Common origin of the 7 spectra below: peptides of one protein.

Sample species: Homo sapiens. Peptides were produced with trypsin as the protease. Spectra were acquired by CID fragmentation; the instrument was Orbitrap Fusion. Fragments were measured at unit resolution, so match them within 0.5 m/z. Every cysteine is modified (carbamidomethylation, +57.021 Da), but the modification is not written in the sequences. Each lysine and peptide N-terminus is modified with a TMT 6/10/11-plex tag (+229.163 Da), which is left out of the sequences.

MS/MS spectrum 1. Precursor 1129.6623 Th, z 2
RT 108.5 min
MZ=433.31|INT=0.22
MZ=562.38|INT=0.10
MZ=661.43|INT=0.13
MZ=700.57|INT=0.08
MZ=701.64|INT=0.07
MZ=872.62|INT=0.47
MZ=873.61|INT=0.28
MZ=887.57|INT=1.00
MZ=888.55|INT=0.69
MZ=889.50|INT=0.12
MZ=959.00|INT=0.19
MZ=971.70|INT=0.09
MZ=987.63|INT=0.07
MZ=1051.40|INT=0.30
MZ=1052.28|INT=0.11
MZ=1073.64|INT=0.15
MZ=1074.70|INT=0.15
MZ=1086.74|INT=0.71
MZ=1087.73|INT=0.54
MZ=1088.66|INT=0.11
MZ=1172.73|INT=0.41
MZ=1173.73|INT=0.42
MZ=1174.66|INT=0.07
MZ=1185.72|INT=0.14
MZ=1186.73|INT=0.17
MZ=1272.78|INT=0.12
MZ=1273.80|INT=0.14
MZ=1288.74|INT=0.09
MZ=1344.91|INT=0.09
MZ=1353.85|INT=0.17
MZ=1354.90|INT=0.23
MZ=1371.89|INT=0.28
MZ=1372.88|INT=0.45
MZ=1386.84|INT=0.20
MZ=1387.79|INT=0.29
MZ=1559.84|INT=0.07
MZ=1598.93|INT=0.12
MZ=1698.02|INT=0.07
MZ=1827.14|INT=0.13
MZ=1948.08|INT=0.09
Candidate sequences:
#1 IKGDVDVSVPEVEGK | near certain, 99%
What each peak is:
433.31  y2
562.38  y3
661.43  y4
700.57  b2
872.62  b4
873.61  b4 M+1
887.57  y6
888.55  y6 M+1
959.00  y14 2+
971.70  b5
1073.64  y8
1086.74  b6
1087.73  b6 M+1
1172.73  y9
1185.72  b7
1272.78  b8
1353.85  b9-H2O
1354.90  b9-NH3
1371.89  b9
1386.84  y11

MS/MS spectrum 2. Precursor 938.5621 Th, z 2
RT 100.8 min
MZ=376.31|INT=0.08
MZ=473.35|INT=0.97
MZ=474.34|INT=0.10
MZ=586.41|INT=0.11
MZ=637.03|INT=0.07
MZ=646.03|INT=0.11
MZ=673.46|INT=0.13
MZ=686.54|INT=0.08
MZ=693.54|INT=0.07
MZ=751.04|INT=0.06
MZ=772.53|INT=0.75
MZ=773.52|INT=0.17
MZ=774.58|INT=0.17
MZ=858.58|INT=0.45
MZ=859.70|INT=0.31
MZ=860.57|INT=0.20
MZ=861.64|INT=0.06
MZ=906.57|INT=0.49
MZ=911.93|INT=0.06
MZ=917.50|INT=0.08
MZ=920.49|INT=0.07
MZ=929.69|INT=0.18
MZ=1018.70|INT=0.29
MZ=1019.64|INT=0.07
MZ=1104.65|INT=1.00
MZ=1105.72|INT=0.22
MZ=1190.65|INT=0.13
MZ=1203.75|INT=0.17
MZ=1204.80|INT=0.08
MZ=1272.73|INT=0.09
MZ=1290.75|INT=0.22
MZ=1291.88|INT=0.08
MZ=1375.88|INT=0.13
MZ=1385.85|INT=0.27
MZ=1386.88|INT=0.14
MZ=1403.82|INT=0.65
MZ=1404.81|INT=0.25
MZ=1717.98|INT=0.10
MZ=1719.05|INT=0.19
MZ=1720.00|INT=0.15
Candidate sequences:
#1 VKGDMDVSLPK | near certain, 99%
What each peak is:
376.31  y1
473.35  y2
474.34  y2 M+1
586.41  y3
637.03  b8-H2O 2+
646.03  b8 2+
673.46  y4
686.54  b2
693.54  b9-H2O 2+
751.04  b10 2+
772.53  y5
773.52  y5 M+1
774.58  y10 2+
858.58  b4
859.70  b4 M+1
929.69  parent-H2O 2+
1018.70  y7
1019.64  y7 M+1
1104.65  b6
1105.72  b6 M+1
1190.65  y9
1203.75  b7
1204.80  b7 M+1
1272.73  b8-H2O
1290.75  b8
1291.88  b8 M+1
1375.88  a9
1385.85  b9-H2O
1386.88  b9-H2O M+1
1403.82  b9
1404.81  b9 M+1

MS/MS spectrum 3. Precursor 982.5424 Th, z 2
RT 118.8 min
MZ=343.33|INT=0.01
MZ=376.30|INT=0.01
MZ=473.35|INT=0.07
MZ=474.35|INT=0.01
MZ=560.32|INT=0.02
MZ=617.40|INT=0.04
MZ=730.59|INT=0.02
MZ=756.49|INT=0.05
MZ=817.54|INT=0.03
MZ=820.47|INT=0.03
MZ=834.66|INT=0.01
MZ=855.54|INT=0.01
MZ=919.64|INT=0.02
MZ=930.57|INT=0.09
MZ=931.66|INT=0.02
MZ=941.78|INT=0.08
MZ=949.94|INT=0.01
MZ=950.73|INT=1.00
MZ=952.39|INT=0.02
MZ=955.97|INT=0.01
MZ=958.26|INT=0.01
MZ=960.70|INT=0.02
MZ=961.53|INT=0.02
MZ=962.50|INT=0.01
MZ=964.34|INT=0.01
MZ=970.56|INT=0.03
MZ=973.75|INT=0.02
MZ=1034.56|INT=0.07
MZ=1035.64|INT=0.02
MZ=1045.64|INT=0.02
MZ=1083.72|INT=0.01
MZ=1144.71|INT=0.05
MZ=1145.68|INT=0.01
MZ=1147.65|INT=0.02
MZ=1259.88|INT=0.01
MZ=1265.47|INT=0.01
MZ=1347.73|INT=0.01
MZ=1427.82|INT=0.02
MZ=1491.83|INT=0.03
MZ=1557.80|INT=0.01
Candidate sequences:
#1 ISM(ox)QDVDLSLGSPK | near certain, 99%
What each peak is:
343.33  b1
376.30  y1
473.35  y2
474.35  y2 M+1
617.40  y4
730.59  y5
817.54  y6
820.47  b5
930.57  y7
931.66  y7 M+1
973.75  parent-H2O 2+
1034.56  b7
1035.64  b7 M+1
1045.64  y8
1144.71  y9
1145.68  y9 M+1
1147.65  b8
1347.73  b10
1491.83  b12

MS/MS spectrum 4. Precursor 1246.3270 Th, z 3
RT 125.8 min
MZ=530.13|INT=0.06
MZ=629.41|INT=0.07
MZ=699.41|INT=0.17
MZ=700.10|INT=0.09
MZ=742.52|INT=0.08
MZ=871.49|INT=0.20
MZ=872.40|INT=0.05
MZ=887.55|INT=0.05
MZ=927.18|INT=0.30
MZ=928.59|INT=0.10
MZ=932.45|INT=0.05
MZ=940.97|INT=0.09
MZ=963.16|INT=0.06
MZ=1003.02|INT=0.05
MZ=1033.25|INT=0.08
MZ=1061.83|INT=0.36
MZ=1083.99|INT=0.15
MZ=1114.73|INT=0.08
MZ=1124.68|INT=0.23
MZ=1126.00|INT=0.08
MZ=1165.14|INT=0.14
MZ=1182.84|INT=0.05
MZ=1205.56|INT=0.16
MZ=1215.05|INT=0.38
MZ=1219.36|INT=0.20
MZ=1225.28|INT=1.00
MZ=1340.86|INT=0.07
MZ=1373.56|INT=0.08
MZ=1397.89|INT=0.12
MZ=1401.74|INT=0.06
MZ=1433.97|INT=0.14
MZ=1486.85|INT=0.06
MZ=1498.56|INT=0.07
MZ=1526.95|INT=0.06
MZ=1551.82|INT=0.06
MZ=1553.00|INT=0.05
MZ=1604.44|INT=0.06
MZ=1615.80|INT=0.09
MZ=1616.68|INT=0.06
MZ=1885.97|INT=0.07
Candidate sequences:
#1 GDINIEGPSM(ox)NIEGPDLNVEGPEGGLKGPK | near certain, 99%
What each peak is:
629.41  b4
699.41  y10 2+
742.52  b5
871.49  b6
872.40  b6 M+1
887.55  y4
927.18  y14 2+
928.59  b7
1033.25  y16 2+
1061.83  y17 2+
1114.73  y7
1126.00  y18 2+
1182.84  y19 2+
1340.86  y9
1373.56  b11
1397.89  y10
1433.97  y24 2+
1486.85  b12
1498.56  y25 2+
1526.95  y11
1604.44  b27 2+
1615.80  b13
1616.68  b13 M+1

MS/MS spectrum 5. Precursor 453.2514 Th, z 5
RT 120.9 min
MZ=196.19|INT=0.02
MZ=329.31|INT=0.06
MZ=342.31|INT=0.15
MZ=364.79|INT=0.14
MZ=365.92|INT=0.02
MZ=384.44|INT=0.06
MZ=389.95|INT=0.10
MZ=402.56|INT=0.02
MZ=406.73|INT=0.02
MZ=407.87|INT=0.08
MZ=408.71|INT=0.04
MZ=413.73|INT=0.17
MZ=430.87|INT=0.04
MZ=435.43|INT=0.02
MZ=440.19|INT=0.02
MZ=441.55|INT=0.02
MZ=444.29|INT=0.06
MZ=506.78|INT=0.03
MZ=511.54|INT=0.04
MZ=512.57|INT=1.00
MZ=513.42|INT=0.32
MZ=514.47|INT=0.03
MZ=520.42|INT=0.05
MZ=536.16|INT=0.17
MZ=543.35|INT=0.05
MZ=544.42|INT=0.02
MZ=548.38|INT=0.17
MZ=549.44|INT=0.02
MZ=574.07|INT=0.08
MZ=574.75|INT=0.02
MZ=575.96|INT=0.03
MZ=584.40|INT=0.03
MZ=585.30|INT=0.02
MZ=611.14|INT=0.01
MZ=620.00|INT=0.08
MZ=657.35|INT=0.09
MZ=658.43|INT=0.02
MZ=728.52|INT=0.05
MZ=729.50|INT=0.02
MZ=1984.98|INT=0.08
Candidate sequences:
#1 VDVNAPDVQAPDWHLK | near certain, 99%
What each peak is:
329.31  b1
364.79  b5 2+
406.73  y4 2+
413.73  b6 2+ or b10 3+
444.29  b2
511.54  b8-H2O 2+
512.57  y11 3+
520.42  b8 2+
536.16  y12 3+
543.35  b3
544.42  b3 M+1
548.38  y7 2+
574.07  y13 3+
584.40  b9 2+
620.00  b10 2+
657.35  b4
658.43  b4 M+1
728.52  b5
729.50  b5 M+1

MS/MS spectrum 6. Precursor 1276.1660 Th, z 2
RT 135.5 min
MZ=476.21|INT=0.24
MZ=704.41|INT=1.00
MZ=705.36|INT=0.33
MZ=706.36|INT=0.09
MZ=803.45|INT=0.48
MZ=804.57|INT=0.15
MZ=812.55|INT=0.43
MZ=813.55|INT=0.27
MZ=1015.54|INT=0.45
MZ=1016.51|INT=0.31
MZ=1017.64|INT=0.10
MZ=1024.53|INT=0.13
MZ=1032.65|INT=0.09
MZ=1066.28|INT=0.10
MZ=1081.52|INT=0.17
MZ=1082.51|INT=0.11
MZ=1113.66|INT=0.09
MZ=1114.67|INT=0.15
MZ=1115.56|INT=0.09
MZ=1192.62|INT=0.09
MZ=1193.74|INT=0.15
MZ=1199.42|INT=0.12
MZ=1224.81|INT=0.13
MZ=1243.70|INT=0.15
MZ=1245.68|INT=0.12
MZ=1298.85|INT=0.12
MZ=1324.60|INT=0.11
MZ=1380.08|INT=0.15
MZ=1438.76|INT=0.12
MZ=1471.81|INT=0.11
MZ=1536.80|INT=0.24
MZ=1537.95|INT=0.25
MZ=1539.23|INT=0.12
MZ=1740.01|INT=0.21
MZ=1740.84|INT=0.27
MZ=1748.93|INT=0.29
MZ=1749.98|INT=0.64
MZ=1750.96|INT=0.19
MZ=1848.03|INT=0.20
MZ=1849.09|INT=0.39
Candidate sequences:
#1 MDIDVPDVEVQGPDWHLK | near certain, 99%
What each peak is:
476.21  b2
704.41  b4
705.36  b4 M+1
803.45  b5
804.57  b5 M+1
812.55  y4
813.55  y4 M+1
1015.54  b7
1016.51  b7 M+1
1024.53  y6
1081.52  y7
1082.51  y7 M+1
1114.67  b8
1115.56  b8 M+1
1192.62  y8-NH3
1243.70  b9
1324.60  b10-H2O
1536.80  y11
1537.95  y11 M+1
1740.01  b14
1740.84  b14 M+1
1748.93  y13
1848.03  y14

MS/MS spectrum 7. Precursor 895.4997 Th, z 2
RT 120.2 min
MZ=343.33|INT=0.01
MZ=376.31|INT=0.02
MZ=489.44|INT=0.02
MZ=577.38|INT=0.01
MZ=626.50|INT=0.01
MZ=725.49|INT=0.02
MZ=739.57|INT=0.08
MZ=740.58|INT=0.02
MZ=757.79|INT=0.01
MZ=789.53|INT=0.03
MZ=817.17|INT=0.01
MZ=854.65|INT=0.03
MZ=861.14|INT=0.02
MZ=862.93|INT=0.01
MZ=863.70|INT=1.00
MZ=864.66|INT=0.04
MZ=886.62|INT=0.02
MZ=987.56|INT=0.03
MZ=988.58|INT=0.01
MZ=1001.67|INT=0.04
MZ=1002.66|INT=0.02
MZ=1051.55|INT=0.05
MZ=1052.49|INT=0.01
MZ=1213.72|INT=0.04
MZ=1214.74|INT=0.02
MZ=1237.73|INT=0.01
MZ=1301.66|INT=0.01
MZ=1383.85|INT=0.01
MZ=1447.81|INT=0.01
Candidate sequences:
#1 ISM(ox)PDFDLHLK | near certain, 99%
What each peak is:
343.33  b1
376.31  y1
489.44  y2
577.38  b3
626.50  y3
739.57  y4
740.58  y4 M+1
789.53  b5
854.65  y5
886.62  parent-H2O 2+
1001.67  y6
1002.66  y6 M+1
1051.55  b7
1052.49  b7 M+1
1213.72  y8
1214.74  y8 M+1
1301.66  b9

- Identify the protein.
  Neuroblast differentiation-associated protein AHNAK (AHNAK, Q09666).